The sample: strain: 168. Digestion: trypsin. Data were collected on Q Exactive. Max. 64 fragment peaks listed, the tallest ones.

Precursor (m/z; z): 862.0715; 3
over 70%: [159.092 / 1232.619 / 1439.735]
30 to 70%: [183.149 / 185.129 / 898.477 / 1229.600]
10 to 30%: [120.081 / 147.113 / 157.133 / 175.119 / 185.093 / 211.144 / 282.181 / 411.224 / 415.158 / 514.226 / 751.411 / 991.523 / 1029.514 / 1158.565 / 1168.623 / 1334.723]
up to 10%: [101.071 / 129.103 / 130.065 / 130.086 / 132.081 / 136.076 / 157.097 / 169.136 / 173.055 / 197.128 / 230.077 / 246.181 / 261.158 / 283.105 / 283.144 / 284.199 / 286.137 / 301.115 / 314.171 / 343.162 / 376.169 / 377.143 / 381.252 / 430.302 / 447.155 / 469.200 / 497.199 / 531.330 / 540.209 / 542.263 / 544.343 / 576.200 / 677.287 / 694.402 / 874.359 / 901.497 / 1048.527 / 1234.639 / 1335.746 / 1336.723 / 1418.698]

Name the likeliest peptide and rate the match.
DGQNVYFNDIWPSM(+15.99)DEINALVK
Match probability: 0.99

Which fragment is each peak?
159.092 is imm. W, 1232.619 is y11, 1168.623 is y11-CH4SO, 120.081 is imm. F, 514.226 is b5, 147.113 is y1, 415.158 is b4, 540.209 is int YFND, 246.181 is y2, 301.115 is b3, 101.071 is imm. Q, 136.076 is imm. Y, 343.162 is int NDI, 497.199 is b5-NH3, 901.497 is y8, 377.143 is int FND, 283.105 is b3-H2O, 284.199 is int ALV, 129.103 is y1-H2O, 544.343 is y5, 1048.527 is y9, 677.287 is b6, 447.155 is int PSM(+15.99)D, 130.086 is y1-NH3, 173.055 is b2, 1418.698 is y12, 576.200 is int PSM(+15.99)DE, 430.302 is y4

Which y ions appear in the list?
y1, y2, y4, y5, y8, y9, y11 and y12.

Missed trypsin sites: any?
Zero.

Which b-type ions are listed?
b2, b3, b4, b5 and b6.